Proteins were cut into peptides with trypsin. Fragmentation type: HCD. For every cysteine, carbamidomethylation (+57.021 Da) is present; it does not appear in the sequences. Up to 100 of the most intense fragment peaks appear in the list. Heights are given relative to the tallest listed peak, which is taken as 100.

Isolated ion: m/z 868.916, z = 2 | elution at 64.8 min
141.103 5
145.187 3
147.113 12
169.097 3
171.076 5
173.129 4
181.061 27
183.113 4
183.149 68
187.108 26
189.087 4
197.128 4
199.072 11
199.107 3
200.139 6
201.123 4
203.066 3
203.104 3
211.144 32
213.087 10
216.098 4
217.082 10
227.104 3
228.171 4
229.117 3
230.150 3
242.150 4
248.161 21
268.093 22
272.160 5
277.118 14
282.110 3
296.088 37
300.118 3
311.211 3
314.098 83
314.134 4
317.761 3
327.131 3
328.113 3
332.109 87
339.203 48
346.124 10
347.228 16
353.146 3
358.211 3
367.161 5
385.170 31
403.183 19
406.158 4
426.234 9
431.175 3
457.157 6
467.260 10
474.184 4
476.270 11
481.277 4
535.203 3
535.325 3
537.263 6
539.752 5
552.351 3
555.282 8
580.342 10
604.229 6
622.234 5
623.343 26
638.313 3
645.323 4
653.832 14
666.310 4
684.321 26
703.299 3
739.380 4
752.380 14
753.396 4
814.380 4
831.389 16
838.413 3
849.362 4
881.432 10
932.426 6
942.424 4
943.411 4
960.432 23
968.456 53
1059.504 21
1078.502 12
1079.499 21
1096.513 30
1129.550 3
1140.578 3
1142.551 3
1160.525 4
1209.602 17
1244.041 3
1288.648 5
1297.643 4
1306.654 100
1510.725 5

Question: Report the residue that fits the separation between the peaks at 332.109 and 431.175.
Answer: The observed gap, 99.066, agrees with the residue mass of valine (V), 99.068.

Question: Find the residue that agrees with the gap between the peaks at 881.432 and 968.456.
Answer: The observed gap, 87.024, agrees with the residue mass of serine (S), 87.032.

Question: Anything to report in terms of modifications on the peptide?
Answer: Negative.

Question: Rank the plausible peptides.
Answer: ESDVPLQSEEFEVTK
Reliability: 0.99

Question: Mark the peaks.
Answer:
* 1306.654 = y11
* 332.109 = b3
* 314.098 = b3-H2O
* 183.149 = int(PL-CO)
* 968.456 = y8
* 339.203 = int(PLQ)
* 211.144 = int(PL)
* 1096.513 = y9
* 623.343 = y5
* 684.321 = int(PLQSEE)
* 1079.499 = y9-NH3
* 248.161 = y2
* 403.183 = a4
* 1209.602 = y10
* 347.228 = y3
* 752.380 = y6
* 277.118 = int(EF)
* 653.832 = y11^2
* 1078.502 = y9-H2O
* 147.113 = y1
* 199.072 = b2-H2O
* 476.270 = y4
* 217.082 = b2
* 881.432 = y7
* 346.124 = int(SEE)
* 426.234 = int(PLQS)
* 1288.648 = y11-H2O
* 539.752 = y9-H2O^2
* 645.323 = y11-NH3^2
* 474.184 = int(QSEE)
* 173.129 = int(VT-CO)
* 406.158 = int(EEF)
* 201.123 = int(VT)
* 242.150 = int(LQ)
* 189.087 = a2
* 216.098 = int(QS)
* 197.128 = int(VP)
* 183.113 = int(VT-H2O)
* 230.150 = y2-H2O
* 203.066 = int(SD)
* 431.175 = b4
* 535.203 = int(EEFE)
* 229.117 = int(EV)
* 328.113 = int(SEE-H2O)

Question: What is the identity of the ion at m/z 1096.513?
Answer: m/z 1096.513 is y9: the last 9 residues (QSEEFEVTK), charge 1+.

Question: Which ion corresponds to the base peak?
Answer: Ion: y11. m/z: 1306.654. Corresponds to the last 11 residues (PLQSEEFEVTK), charge 1+.